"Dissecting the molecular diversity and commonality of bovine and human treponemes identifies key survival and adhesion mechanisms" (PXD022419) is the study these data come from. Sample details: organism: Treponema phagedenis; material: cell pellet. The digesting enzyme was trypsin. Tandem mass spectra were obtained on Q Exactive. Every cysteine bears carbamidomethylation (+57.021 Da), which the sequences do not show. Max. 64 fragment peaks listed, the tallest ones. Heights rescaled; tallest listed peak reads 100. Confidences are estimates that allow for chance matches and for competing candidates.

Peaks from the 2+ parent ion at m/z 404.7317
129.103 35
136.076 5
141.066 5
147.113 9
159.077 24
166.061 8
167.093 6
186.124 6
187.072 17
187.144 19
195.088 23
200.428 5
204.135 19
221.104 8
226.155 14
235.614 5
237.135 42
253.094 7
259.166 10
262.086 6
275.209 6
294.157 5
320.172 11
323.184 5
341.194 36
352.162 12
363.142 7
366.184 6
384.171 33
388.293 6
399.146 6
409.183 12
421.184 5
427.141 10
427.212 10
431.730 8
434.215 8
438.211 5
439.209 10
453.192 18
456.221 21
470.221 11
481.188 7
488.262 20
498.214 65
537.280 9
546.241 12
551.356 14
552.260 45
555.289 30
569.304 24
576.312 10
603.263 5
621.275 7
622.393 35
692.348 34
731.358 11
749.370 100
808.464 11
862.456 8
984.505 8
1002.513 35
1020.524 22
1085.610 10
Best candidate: DAAYLKK
Reliability: 90%
PTMs: none; Formula: C37H61N9O11; Precursor mass error: -0.3 ppm; Bond coverage: 5 of 6; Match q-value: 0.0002; Source protein: Uracil phosphoribosyltransferase (upp, A0A0B7GS01)
Peaks accounted for:
m/z 129.10: y_1-H2O
m/z 622.39: y_5
m/z 159.08: a_2
m/z 187.07: b_2
m/z 551.36: y_4
m/z 147.11: y_1
m/z 275.21: y_2
m/z 388.29: y_3
m/z 136.08: immonium Y
Probable co-eluting peptide: VHM[+15.9949]NVGTIGHVDHGK, charge 4, m/z 404.95; its peaks: y_2 204.14, b_2 237.14, y_3 341.19, b_3 384.17, y_4 456.22, b_4 498.21, y_5 555.29, y_6 692.35, y_7 749.37, y_8 862.46, y_10 1020.52